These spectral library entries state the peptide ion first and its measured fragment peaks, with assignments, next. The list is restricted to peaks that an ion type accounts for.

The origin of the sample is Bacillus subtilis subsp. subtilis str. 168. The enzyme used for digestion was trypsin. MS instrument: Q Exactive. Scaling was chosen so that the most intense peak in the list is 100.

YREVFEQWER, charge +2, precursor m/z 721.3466
> 102.055 1 Imm-E,
> 112.087 3 Imm-R-NH3,
> 120.081 3 Imm-F,
> 136.076 18 Imm-Y,
> 158.091 2 y1-NH3,
> 159.092 9 Imm-W,
> 175.119 36 y1,
> 287.137 1 y2-NH3,
> 303.145 16 b2-NH3,
> 320.172 5 b2,
> 432.189 7 b3-NH3,
> 449.218 3 b3,
> 473.215 3 y3-NH3,
> 548.282 2 b4,
> 618.300 6 y4,
> 695.344 2 b5,
> 747.342 3 y5,
> 796.404 1 a6,
> 824.389 10 b6,
> 894.407 8 y6,
> 952.456 9 b7,
> 993.474 5 y7,
> 1104.509 2 y8-H2O,
> 1122.519 16 y8,
> 1138.516 2 b8,
> 1239.571 4 a9,
> 1267.579 9 b9,
> 1441.685 100 prec
Reliability: 0.99

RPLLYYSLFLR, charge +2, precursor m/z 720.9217
> 112.087 5 Imm-R-NH3,
> 120.081 20 Imm-F,
> 136.076 6 Imm-Y,
> 157.109 15 y1-H2O,
> 158.093 2 y1-NH3,
> 175.120 23 y1,
> 237.136 1 b2-NH3,
> 271.176 5 y2-NH3,
> 418.247 3 y3-NH3,
> 711.921 4 prec-H2O^2+,
> 893.491 2 b7,
> 961.510 4 y7,
> 978.578 1 a8,
> 1006.575 5 b8,
> 1074.606 1 y8,
> 1153.630 3 b9,
> 1238.730 2 a10,
> 1266.727 2 b10,
> 1267.701 2 y10-NH3,
> 1284.732 14 y10,
> 1440.839 100 prec
Reliability: 0.99

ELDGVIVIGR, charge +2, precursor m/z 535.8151
> 175.119 39 y1,
> 215.140 87 a2,
> 232.141 24 y2,
> 345.223 35 y3,
> 397.174 18 b4-H2O,
> 444.292 47 y4,
> 557.379 100 y5,
> 828.489 22 y8
Reliability: 0.99